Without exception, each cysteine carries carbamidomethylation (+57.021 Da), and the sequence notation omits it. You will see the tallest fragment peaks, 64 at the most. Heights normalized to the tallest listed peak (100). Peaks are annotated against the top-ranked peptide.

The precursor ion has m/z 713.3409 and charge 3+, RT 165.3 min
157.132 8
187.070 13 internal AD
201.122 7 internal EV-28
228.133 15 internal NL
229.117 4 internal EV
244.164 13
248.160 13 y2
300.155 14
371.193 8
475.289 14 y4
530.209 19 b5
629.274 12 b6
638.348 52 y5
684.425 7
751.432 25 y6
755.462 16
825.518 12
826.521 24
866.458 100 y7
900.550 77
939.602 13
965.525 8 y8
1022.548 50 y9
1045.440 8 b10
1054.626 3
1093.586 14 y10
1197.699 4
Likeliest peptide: VADDEVETGEAGVDIYNLTK
Match confidence: confident
Molecular formula: C91H144N22O37
Monoisotopic mass: 2137.0063 Da
Precursor error: -2.5 ppm
Bonds covered: 10 of 19
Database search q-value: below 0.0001
Protein match: DNA-directed RNA polymerase subunit beta (rpoB, Q88QP2)
Species: Pseudomonas putida
Measured neutral mass: 2137.001 Da
Order not fixed by the main ion series: V1-E5, E7-E10, N17-L18, T19-K20

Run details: Taxon: Pseudomonas putida KT2440. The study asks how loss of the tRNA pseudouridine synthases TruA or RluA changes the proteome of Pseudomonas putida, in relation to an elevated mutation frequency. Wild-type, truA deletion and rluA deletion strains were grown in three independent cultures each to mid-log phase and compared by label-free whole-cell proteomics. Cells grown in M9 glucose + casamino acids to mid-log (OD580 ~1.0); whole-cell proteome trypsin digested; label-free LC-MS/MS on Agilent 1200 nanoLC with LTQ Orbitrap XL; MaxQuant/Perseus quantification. Digestion was done with trypsin. What were the spectra measured on? LTQ Orbitrap XL.